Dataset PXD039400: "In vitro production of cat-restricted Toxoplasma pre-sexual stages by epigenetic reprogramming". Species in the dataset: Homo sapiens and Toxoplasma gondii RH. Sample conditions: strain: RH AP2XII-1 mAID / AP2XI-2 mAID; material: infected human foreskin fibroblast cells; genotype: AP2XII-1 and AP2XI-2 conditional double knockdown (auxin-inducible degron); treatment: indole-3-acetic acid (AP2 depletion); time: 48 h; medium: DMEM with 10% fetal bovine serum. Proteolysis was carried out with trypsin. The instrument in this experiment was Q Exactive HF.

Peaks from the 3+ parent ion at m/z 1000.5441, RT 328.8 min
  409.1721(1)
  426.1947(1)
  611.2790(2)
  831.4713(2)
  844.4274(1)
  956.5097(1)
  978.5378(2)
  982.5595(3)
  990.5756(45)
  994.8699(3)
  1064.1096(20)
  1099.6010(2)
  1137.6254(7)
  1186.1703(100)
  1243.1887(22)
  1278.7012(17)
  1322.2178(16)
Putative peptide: QDLSANPFFPSQRPLPLLFGSAVQTLR
Confidence in the match: 0.90
Mass error: +2.5 ppm
Explained intensity: 94%
Bond coverage: 8 of 26
Protein: Uncharacterized protein (BN1205_070140, A0A125YG06)
Protein's organism: Toxoplasma gondii
Assigned peaks: 426.19: b4-H2O; 611.28: b6-H2O; 831.47: y8; 978.54: y9; 990.58: y18++; 994.87: parent-NH3+++; 1064.11: y19++; 1186.17: y21++; 1243.19: y22++; 1278.70: y23++; 1322.22: y24++